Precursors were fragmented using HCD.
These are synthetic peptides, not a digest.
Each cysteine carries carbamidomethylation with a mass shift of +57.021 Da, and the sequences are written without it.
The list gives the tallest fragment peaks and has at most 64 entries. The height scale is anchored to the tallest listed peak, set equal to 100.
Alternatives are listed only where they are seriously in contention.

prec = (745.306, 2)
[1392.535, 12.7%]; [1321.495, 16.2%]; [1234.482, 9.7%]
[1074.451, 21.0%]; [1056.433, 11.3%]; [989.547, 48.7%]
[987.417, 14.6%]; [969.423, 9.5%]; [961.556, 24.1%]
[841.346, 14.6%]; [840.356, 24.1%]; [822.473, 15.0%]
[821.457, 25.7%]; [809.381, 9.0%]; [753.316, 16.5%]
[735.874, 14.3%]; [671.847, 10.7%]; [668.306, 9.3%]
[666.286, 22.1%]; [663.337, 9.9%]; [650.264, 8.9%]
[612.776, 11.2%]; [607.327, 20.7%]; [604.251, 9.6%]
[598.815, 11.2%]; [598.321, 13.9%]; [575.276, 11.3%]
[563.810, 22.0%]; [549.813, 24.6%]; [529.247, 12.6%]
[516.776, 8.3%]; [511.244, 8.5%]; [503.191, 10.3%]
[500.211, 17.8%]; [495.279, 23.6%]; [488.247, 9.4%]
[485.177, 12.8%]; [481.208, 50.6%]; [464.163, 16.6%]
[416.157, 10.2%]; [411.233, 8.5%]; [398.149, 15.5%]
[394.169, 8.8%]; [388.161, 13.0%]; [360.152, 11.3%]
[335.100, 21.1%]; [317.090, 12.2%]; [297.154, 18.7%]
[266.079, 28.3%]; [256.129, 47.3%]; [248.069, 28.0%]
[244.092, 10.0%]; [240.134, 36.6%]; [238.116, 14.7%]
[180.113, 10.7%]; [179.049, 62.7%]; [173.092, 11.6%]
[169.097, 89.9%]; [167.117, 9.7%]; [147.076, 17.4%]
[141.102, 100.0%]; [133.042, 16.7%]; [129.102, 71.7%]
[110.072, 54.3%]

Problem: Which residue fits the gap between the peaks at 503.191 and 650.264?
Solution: The gap is 147.073, which matches phenylalanine (F), residue mass 147.068.

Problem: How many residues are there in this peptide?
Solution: Residues: 14.

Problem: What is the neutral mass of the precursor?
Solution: 1488.597 Da, i.e. (m/z − 1.00728) × 2.

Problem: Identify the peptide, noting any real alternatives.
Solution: PASCSFSSGQKSSC
Confidence: 0.99

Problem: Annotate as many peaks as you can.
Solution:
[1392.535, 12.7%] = y13; [1321.495, 16.2%] = y12; [1234.482, 9.7%] = y11
[1074.451, 21.0%] = y10; [1056.433, 11.3%] = y10-H2O; [989.547, 48.7%] = n/a
[987.417, 14.6%] = y9; [969.423, 9.5%] = y9-H2O; [961.556, 24.1%] = n/a
[841.346, 14.6%] = n/a; [840.356, 24.1%] = y8; [822.473, 15.0%] = n/a
[821.457, 25.7%] = n/a; [809.381, 9.0%] = n/a; [753.316, 16.5%] = y7
[735.874, 14.3%] = n/a; [671.847, 10.7%] = n/a; [668.306, 9.3%] = n/a
[666.286, 22.1%] = y6; [663.337, 9.9%] = n/a; [650.264, 8.9%] = b6
[612.776, 11.2%] = b12²⁺; [607.327, 20.7%] = n/a; [604.251, 9.6%] = b12-NH3²⁺
[598.815, 11.2%] = n/a; [598.321, 13.9%] = n/a; [575.276, 11.3%] = n/a
[563.810, 22.0%] = n/a; [549.813, 24.6%] = n/a; [529.247, 12.6%] = n/a
[516.776, 8.3%] = n/a; [511.244, 8.5%] = n/a; [503.191, 10.3%] = b5
[500.211, 17.8%] = n/a; [495.279, 23.6%] = n/a; [488.247, 9.4%] = n/a
[485.177, 12.8%] = b5-H2O; [481.208, 50.6%] = y4; [464.163, 16.6%] = n/a
[416.157, 10.2%] = b4; [411.233, 8.5%] = n/a; [398.149, 15.5%] = b4-H2O
[394.169, 8.8%] = n/a; [388.161, 13.0%] = n/a; [360.152, 11.3%] = SSGQ internal
[335.100, 21.1%] = y3-H2O; [317.090, 12.2%] = n/a; [297.154, 18.7%] = n/a
[266.079, 28.3%] = y2; [256.129, 47.3%] = b3; [248.069, 28.0%] = y2-H2O
[244.092, 10.0%] = n/a; [240.134, 36.6%] = n/a; [238.116, 14.7%] = b3-H2O
[180.113, 10.7%] = n/a; [179.049, 62.7%] = y1; [173.092, 11.6%] = n/a
[169.097, 89.9%] = b2; [167.117, 9.7%] = n/a; [147.076, 17.4%] = n/a
[141.102, 100.0%] = a2; [133.042, 16.7%] = imm(C(cam)); [129.102, 71.7%] = n/a
[110.072, 54.3%] = n/a

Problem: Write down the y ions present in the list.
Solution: y1, y2, y4, y6, y7, y8, y9, y10, y11, y12 and y13.

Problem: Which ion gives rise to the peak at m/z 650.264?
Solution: At m/z 650.264: b6, corresponding to the first 6 residues (PASCSF), charge 1+.

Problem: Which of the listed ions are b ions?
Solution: b2, b3, b4, b5, b6 and b12.

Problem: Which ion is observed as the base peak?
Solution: You are looking at a2 at m/z 141.102, which corresponds to the first 2 residues (PA), charge 1+, minus CO.